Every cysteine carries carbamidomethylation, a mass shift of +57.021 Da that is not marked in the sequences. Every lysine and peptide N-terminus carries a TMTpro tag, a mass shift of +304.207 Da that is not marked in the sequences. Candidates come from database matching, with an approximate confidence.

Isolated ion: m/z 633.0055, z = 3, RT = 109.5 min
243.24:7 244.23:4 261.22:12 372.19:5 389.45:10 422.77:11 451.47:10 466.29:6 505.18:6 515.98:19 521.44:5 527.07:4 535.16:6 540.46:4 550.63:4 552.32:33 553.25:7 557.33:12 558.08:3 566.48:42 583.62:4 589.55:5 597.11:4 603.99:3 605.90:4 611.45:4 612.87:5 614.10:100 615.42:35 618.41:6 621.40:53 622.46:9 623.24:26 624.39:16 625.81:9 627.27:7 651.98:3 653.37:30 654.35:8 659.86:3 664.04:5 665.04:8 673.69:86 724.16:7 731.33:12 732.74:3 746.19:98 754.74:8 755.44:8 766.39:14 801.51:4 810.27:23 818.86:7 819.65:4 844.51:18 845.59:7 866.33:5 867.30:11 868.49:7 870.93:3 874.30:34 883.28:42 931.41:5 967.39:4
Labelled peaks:
  261.22 y2 +QN
  389.45 y3 +Q
  552.32 y4 +Y
  653.37 y5 +T
  766.39 y6 +L
  867.30 y7 +T
  731.33 b4
  844.51 b5 +I
  422.77 b5 2+
  515.98 b6 2+ +W
  566.48 b7 2+ +T
  623.24 b8 2+ +L
  673.69 b9 2+ +T
  883.28 b12 2+ +YQQ
  372.19 y3-NH3
  557.33 b7-H2O 2+
  614.10 b8-H2O 2+
  746.19 b10-H2O 2+
  810.27 b11-H2O 2+
  874.30 b12-H2O 2+
  553.25 y4 13C
  654.35 y5 13C
  845.59 b5 13C
  868.49 y7 13C
Best match: SLPEIWTLTYQQN [90%]
Monoisotopic mass: 1895.9954 Da
Backbone bonds with an ion: 9 of 12
Neutral mass: 1895.995 Da
Termini: one end was not made by the enzyme
Order not shown by the fragments: S1-E4

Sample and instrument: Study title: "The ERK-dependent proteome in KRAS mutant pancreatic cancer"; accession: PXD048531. The sample comes from Homo sapiens. Sample details: material: cultured cells; health: pancreatic ductal adenocarcinoma (KRAS mutant); extract: total peptides (global proteome); multiplexed conditions: SCH772984 1 uM vs vehicle (DMSO), 1 h and 24 h; fraction: 15. The enzyme used for digestion was trypsin. The measurements used Orbitrap Fusion Lumos as the mass spectrometer and CID for fragmentation. Fragment m/z values are accurate only to about 0.5.